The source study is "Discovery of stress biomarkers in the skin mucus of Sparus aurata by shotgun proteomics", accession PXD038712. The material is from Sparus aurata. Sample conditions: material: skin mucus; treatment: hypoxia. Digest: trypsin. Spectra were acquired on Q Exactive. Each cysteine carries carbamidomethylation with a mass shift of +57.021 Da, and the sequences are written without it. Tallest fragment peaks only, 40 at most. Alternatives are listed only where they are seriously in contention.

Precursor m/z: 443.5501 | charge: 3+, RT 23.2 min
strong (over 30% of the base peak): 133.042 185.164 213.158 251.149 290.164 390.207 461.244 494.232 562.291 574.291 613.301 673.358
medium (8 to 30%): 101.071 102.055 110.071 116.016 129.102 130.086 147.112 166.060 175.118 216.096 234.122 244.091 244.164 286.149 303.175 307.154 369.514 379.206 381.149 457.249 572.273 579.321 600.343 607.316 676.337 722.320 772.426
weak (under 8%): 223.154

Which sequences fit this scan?
LHQDICTASQR
P(correct): 99%

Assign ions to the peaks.
m/z 175.118: y1
m/z 303.175: y2
m/z 390.207: y3
m/z 461.244: y4
m/z 562.291: y5
m/z 722.320: y6
m/z 251.149: b2
m/z 379.206: b3
m/z 494.232: b4
m/z 607.316: b5
m/z 286.149: y2-17
m/z 223.154: a2
m/z 579.321: a5
m/z 216.096: int SQ
m/z 244.091: int QD
m/z 381.149: int HQD
m/z 101.071: imm(Q)
m/z 110.071: imm(H)
m/z 133.042: imm(C(cam))